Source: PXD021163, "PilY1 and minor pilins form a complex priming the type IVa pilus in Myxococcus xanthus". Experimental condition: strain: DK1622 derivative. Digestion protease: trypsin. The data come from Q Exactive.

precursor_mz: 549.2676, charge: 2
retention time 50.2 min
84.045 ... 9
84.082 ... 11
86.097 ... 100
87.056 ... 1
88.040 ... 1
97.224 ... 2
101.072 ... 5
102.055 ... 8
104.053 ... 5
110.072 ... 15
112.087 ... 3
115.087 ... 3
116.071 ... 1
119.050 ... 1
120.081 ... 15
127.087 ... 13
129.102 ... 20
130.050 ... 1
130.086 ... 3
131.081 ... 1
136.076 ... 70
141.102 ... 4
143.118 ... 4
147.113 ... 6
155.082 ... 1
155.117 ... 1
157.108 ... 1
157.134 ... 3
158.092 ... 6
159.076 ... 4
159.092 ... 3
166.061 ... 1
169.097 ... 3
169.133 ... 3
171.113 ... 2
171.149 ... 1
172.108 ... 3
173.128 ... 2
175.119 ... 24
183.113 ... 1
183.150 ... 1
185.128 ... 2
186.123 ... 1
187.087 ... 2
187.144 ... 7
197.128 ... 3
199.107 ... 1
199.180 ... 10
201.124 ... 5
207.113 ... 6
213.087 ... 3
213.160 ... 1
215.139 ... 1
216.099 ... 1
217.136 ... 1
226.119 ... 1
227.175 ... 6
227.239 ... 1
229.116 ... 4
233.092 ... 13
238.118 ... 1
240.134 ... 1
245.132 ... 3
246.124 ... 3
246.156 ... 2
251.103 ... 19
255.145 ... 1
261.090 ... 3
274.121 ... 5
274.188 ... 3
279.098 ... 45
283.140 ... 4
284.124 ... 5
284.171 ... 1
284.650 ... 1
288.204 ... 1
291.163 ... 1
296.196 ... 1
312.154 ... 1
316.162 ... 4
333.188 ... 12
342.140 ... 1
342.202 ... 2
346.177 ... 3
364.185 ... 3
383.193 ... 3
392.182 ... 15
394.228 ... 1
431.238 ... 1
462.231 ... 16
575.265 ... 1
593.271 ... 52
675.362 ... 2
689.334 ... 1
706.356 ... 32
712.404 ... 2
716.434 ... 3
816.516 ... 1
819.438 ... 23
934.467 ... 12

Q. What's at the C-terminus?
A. It is arginine (R).

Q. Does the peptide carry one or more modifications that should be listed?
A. No, none.

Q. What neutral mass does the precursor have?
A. Neutral mass = 2 × (m/z − 1.00728) = 1096.521 Da.

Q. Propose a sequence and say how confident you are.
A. YDLLMESAR
Estimated confidence: secure

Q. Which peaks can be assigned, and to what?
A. 86.097 imm(L/I), 136.076 imm(Y), 593.271 y5, 279.098 b2, 706.356 y6, 175.119 y1, 819.438 y7, 251.103 a2, 462.231 y4, 392.182 b3, 934.467 y8, 333.188 y3, 199.180 internal LL-CO, 84.045 imm(E-H2O), 102.055 imm(E), 158.092 y1-NH3, 227.175 internal LL, 104.053 imm(M), 316.162 y3-NH3, 159.076 internal SA, 245.132 internal LM, 112.087 imm(R-NH3), 364.185 a3, 261.090 b2-H2O, 246.156 y2, 342.202 internal DLL, 575.265 y5-H2O, 131.081 internal SA-CO, 88.040 imm(D), 157.108 y1-H2O, 217.136 internal LM-CO, 689.334 y6-NH3

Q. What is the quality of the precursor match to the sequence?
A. Theoretical m/z = 549.2684, thus error = -1.5 ppm.

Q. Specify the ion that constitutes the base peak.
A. m/z 86.097 is assigned as imm(L/I), that is, the immonium ion of leucine or isoleucine.

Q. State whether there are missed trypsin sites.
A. Count: 0.

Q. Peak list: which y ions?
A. y1, y2, y3, y4, y5, y6, y7 and y8.